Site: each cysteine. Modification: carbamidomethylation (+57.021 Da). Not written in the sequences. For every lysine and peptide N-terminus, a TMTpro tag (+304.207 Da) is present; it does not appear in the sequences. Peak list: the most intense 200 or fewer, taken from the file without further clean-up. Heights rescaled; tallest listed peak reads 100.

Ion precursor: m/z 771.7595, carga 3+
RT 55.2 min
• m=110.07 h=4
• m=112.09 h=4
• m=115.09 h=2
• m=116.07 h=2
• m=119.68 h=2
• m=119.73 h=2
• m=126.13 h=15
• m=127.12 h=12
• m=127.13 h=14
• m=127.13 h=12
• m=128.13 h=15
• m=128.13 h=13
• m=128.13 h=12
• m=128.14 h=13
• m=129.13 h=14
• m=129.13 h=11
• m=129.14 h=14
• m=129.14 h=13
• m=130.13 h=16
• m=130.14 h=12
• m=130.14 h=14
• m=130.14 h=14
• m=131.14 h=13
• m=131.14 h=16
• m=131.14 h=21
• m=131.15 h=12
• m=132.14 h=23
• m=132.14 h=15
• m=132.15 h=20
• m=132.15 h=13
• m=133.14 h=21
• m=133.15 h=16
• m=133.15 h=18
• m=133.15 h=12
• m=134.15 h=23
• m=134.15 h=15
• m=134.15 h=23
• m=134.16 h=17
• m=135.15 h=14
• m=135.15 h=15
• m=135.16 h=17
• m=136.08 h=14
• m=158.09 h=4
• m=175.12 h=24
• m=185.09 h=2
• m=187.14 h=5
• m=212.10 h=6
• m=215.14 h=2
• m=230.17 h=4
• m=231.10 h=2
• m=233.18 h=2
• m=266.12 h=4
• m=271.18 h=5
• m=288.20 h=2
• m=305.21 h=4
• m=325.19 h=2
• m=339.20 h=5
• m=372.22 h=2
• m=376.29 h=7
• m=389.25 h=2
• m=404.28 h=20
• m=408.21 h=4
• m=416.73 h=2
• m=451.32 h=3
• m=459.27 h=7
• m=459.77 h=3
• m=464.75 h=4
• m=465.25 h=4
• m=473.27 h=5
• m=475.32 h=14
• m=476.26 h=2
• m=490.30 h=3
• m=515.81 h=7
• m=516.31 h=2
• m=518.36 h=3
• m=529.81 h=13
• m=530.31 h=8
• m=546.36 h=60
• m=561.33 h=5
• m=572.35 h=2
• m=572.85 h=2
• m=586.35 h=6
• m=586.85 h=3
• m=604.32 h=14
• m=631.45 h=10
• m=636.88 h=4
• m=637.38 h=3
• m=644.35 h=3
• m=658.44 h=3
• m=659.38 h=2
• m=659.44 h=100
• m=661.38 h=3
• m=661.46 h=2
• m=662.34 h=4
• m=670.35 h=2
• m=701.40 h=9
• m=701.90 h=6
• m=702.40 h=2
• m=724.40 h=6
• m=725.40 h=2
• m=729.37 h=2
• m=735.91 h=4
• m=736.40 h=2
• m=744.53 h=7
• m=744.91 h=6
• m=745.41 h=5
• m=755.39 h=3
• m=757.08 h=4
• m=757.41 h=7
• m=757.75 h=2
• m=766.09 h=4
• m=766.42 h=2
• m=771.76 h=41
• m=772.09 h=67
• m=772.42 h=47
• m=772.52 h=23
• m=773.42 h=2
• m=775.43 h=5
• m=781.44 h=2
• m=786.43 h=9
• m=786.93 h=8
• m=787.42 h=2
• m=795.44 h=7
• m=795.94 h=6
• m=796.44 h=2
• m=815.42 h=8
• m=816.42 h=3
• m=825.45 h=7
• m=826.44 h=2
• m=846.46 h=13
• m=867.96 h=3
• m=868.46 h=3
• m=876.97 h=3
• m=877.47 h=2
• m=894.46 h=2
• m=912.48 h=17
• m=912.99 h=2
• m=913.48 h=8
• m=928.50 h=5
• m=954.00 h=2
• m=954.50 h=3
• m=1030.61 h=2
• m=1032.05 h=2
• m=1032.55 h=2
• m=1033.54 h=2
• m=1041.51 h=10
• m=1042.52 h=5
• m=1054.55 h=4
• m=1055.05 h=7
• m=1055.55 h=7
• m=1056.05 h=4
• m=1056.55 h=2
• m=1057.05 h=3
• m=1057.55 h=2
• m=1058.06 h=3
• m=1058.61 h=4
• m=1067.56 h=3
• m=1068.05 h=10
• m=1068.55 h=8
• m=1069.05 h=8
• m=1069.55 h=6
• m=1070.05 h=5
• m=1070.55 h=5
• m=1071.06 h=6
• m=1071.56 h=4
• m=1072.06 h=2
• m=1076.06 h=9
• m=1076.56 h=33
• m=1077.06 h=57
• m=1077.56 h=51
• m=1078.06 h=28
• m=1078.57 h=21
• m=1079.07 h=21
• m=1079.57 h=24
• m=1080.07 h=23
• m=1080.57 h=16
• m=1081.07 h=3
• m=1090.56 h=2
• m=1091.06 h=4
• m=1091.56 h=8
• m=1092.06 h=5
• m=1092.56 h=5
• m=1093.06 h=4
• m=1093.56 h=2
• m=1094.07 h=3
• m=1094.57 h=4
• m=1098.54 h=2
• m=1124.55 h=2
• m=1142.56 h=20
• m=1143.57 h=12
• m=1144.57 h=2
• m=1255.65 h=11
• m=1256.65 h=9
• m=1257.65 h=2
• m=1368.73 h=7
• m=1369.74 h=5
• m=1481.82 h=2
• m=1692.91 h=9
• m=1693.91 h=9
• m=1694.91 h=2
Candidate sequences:
1. CRPNLLITESTYATTIR, firm, 99%
Modifications: only the fixed ones
Monoisotopic mass: 2312.2483 Da
Share of listed intensity explained: 58%
Bonds covered: 14 of 16
From protein: Integrator complex subunit 11 (INTS11, Q5TA45)
Residues: 195-211
Precursor neutral mass: 2312.257 Da
Order taken from the database: C1-R2, P3-N4
Identified fragments:
mz,ion
175.12,y1 +R
288.20,y2 +I
389.25,y3 +T
490.30,y4 +T
561.33,y5 +A
724.40,y6 +Y
825.45,y7 +T
912.48,y8 +S
1041.51,y9 +E
1142.56,y10 +T
1255.65,y11 +I
1368.73,y12 +L
1481.82,y13 +L
1692.91,y15 +PN
416.73,b4(2+)
473.27,b5(2+) +L
1058.61,b6 +L
529.81,b6(2+)
586.35,b7(2+) +I
636.88,b8(2+) +T
701.40,b9(2+) +E
744.91,b10(2+) +S
795.44,b11(2+) +T
876.97,b12(2+) +Y
158.09,y1-17
271.18,y2-17
372.22,y3-17
894.46,y8-18
1124.55,y10-18
604.32,b2-17
815.42,b4-17
408.21,b4-17(2+)
928.50,b5-17
464.75,b5-17(2+)
735.91,b10-18(2+)
786.43,b11-18(2+)
867.96,b12-18(2+)
954.00,b14-18(2+)
954.50,b14-17(2+)
1030.61,a6
766.09,p-17(3+)
771.76,p(3+)
325.19,int PNL
112.09,imm R-17
136.08,imm Y
305.21,tag ion
126.13,tag reporter
127.12,tag reporter
127.13,tag reporter
127.13,tag reporter
128.13,tag reporter
128.13,tag reporter
128.13,tag reporter
128.14,tag reporter
129.13,tag reporter
129.13,tag reporter
129.14,tag reporter
129.14,tag reporter
130.13,tag reporter
130.14,tag reporter
130.14,tag reporter
130.14,tag reporter
131.14,tag reporter
131.14,tag reporter
131.14,tag reporter
131.15,tag reporter
132.14,tag reporter
132.14,tag reporter
132.15,tag reporter
132.15,tag reporter
133.14,tag reporter
133.15,tag reporter
133.15,tag reporter
133.15,tag reporter
134.15,tag reporter
134.15,tag reporter
134.15,tag reporter
134.16,tag reporter
135.15,tag reporter
135.15,tag reporter
135.16,tag reporter
465.25,b5-17(2+) M+1
530.31,b6(2+) M+1
586.85,b7(2+) M+1
637.38,b8(2+) M+1
701.90,b9(2+) M+1
702.40,b9(2+) M+2
725.40,y6 M+1
736.40,b10-18(2+) M+1
745.41,b10(2+) M+1
766.42,p-17(3+) M+1
772.09,p(3+) M+1
772.42,p(3+) M+2
786.93,b11-18(2+) M+1
787.42,b11-18(2+) M+2
795.94,b11(2+) M+1
796.44,b11(2+) M+2
816.42,b4-17 M+1
826.44,y7 M+1
877.47,b12(2+) M+1
913.48,y8 M+1
1042.52,y9 M+1
1143.57,y10 M+1
1144.57,y10 M+2
1256.65,y11 M+1
1257.65,y11 M+2
1369.74,y12 M+1
1693.91,y15 M+1
1694.91,y15 M+2

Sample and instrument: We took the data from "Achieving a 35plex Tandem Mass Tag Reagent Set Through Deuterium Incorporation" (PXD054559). Biological source: Homo sapiens. The sample: material: cells. Proteolytic enzyme: trypsin. Fragment ions were generated by HCD.